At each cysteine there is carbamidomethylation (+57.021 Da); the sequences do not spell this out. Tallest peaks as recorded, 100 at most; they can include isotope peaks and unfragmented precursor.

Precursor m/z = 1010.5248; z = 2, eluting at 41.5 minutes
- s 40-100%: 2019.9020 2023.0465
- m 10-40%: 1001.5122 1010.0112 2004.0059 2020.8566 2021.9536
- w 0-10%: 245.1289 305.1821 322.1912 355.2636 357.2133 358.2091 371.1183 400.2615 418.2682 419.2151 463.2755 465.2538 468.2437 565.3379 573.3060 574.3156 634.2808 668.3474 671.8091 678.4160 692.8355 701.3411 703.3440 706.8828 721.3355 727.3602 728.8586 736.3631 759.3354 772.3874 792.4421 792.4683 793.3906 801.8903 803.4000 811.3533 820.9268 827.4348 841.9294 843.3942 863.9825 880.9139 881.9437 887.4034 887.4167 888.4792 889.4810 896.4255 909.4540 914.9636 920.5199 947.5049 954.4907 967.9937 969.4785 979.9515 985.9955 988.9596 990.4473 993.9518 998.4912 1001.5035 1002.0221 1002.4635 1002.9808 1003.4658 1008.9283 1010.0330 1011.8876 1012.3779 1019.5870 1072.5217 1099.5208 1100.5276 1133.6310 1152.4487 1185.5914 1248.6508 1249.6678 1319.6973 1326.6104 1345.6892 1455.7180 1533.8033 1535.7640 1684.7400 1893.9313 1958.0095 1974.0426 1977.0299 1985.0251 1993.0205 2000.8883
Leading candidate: KIDQSEADNVQNLFLTGK
Match confidence: near certain
Modified residues: none | Elemental formula: C87H142N24O31 | Precursor error: +3.8 ppm | Bond coverage: 12 of 17 | Measured neutral mass: 2019.035 Da | Order not shown by the fragments: K1-D3, S5-E6, T16-K18
Peaks accounted for:
y3+: 305.18
y4+: 418.27
y5+: 565.34
y6+: 678.42
y7+: 792.47
y8+: 920.52
y9+: 1019.59
y10+: 1133.63
y11+: 1248.65
y12+: 1319.70
y14+: 1535.76
b3+: 357.21
b6+: 701.34
b7+: 772.39
b8+: 887.42
b12++: 671.81
b13+: 1455.72
b14++: 801.89
y4-H2O+: 400.26
y16-H2O++: 880.91
b4-NH3+: 468.24
b14-NH3++: 793.39
precursor-H2O++: 1001.51
precursor-H2O++ isotope: 1002.02

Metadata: Species: Chryseobacterium nematophagum. Sample conditions: material: culture supernatant (secreted proteins); time: overnight culture; extract: TCA precipitation. Proteins were proteolysed with trypsin. Run on timsTOF HT.